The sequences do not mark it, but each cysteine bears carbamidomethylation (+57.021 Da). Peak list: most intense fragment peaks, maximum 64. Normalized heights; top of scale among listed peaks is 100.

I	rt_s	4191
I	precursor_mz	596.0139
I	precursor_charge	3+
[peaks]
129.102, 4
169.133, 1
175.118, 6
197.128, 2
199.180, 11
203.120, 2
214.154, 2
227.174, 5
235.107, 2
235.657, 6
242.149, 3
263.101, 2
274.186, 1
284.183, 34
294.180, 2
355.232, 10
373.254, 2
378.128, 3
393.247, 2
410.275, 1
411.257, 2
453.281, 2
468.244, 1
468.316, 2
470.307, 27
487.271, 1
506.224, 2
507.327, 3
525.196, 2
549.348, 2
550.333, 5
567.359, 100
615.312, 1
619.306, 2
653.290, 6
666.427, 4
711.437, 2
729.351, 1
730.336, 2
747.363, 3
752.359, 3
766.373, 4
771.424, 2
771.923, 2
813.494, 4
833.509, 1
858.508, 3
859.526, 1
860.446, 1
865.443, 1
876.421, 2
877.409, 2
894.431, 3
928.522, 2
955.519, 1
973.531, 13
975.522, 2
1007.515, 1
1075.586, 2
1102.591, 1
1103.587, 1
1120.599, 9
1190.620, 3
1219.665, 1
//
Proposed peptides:
- LLQLKDFDFVPPVVR (firm)
Modifications: none | Elemental formula: C86H136N20O21 | Calculated monoisotopic mass: 1785.0189 Da | Error: +0.5 ppm | Intensity explained: 85% | Bonds covered: 13 of 14 | Source protein: Complement C3 (C3, P01024) | Species: Homo sapiens | Neutral mass: 1785.020 Da | Order not fixed by the main ion series: none
Assigned peaks: internal-VP-CO 169.133, y1 175.118, internal-VP 197.128, a2 199.180, internal-LQ-CO 214.154, b2 227.174, internal-DF-CO 235.107, y4++ 235.657, internal-LQ 242.149, internal-DF 263.101, y2 274.186, y5++ 284.183, internal-VPP 294.180, b3 355.232, y3 373.254, internal-DFD 378.128, internal-VPPV 393.247, y4-NH3 453.281, b4 468.316, y4 470.307, b8++ 487.271, internal-KDFD 506.224, internal-DFDF 525.196, y5-NH3 550.333, y5 567.359, y6 666.427, b6 711.437, y13-H2O++ 771.424, y13-NH3++ 771.923, y7 813.494, b7 858.508, y8 928.522, b8-H2O 955.519, b8 973.531, y9 1075.586, b9-H2O 1102.591, b9-H2O isotope 1103.587, b9 1120.599, y10 1190.620, b10 1219.665

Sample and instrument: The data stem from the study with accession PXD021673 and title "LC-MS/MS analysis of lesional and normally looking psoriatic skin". The sample derives from Homo sapiens. Sample details: material: healthy skin; clinical group: healthy volunteer. Proteolysis was carried out with trypsin. Data were collected with HCD fragmentation on Q Exactive.